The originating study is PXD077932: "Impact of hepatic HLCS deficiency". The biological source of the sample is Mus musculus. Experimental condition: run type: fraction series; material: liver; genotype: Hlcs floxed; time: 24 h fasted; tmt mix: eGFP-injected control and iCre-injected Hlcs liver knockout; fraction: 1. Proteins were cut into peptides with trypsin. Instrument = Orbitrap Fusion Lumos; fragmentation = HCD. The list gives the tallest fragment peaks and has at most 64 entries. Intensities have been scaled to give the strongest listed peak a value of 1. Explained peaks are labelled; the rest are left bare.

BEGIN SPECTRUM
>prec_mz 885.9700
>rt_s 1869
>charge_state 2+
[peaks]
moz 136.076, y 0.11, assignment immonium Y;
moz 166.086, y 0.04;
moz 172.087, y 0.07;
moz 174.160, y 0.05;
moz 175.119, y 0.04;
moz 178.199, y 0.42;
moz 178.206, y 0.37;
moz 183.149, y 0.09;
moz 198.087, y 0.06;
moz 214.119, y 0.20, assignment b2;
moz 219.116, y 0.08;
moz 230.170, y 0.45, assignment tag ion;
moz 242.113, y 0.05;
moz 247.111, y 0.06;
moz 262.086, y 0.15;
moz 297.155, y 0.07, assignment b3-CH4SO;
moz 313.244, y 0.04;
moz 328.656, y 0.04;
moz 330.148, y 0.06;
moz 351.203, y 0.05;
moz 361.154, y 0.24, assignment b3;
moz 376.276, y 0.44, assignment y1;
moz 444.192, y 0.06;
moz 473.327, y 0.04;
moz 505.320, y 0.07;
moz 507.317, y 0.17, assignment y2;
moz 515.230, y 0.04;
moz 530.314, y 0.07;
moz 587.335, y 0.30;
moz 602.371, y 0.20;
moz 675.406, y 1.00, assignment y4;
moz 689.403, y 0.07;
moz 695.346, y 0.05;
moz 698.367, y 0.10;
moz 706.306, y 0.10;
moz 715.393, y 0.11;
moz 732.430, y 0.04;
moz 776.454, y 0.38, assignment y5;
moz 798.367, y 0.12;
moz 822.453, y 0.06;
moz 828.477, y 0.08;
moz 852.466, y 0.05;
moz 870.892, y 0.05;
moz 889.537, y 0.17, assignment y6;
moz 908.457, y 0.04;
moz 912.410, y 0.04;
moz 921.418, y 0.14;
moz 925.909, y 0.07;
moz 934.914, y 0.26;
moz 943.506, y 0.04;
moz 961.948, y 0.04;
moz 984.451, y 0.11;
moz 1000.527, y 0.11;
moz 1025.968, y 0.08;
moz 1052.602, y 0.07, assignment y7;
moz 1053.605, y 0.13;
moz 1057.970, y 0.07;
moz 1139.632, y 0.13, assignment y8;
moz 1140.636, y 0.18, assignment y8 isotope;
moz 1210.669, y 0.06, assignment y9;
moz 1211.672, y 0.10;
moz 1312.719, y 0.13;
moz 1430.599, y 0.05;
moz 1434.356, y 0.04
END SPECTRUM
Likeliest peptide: VNM(+15.99)VTASYITPAMK(+229.16) [99%]
Mods: oxidation on M3 and a TMT 6/10/11-plex tag on K14
Chemical formula: C75[13C]4H132N17[15N]O23S2
Precursor error: -0.2 ppm
Share of listed intensity explained: 44%
Cleavages seen: 10 of 13
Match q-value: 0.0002
Protein match: Alpha-aminoadipic semialdehyde synthase, mitochondrial (Aass, Q99K67)
Protein positions: 571-584
Organism: Mus musculus
Precursor neutral mass: 1769.925 Da
Order not fixed by the main ion series: V1-N2, V4-T5, P11-A12